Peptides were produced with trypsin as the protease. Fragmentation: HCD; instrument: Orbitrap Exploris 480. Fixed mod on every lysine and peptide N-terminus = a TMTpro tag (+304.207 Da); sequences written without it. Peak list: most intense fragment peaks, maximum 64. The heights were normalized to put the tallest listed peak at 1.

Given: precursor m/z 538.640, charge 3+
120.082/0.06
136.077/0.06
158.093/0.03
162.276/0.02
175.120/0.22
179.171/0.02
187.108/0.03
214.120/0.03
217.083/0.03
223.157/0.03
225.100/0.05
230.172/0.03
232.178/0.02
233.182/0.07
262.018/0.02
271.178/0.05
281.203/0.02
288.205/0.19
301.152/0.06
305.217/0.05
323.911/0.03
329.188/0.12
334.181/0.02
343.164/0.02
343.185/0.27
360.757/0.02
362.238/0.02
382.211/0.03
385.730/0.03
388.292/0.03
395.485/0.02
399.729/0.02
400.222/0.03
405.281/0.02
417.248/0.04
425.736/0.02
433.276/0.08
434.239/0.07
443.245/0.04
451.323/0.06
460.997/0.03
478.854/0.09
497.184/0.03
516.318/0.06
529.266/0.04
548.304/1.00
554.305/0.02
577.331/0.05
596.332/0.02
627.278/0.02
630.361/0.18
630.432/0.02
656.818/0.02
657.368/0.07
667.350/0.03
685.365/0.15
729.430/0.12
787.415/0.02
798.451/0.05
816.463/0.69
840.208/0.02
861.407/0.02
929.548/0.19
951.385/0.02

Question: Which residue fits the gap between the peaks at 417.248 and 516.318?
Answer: The gap equals 99.070 and corresponds to valine (V), which has a residue mass of 99.068.

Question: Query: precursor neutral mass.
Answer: A neutral mass of 1612.898 Da follows from (m/z − 1.00728) × 3.

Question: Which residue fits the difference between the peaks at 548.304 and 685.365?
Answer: The two peaks differ by 137.061; this matches histidine (H), residue mass 137.059.

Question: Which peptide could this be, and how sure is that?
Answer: GADHISVNVELR
Conf.: high, 99%

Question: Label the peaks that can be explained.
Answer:
- y1 +R, 175.120
- y2 +L, 288.205
- y3 +E, 417.248
- y4 +V, 516.318
- y5 +N, 630.361
- y6 +V, 729.430
- y7 +S, 816.463
- y8 +I, 929.548
- b1 +G, 362.238
- b2 +A, 433.276
- b3 +D, 548.304
- b4 +H, 685.365
- b4(2+), 343.185
- b5 +I, 798.451
- b5(2+), 399.729
- b6(2+) +S, 443.245
- y1-NH3, 158.093
- y2-NH3, 271.178
- y3-NH3, 400.222
- b4-H2O, 667.350
- b4-H2O(2+), 334.181
- b6-H2O(2+), 434.239
- a2, 405.281
- a4, 657.368
- int. SV, 187.108
- int. VN, 214.120
- int. SVN, 301.152
- int. NVE, 343.164
- tag ion, 305.217

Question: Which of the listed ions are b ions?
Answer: b1, b2, b3, b4, b5 and b6.

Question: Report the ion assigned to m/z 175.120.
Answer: The peak at m/z 175.120 comes from y1, that is, the last residue (R), charge 1+.

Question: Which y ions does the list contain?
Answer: y1, y2, y3, y4, y5, y6, y7 and y8.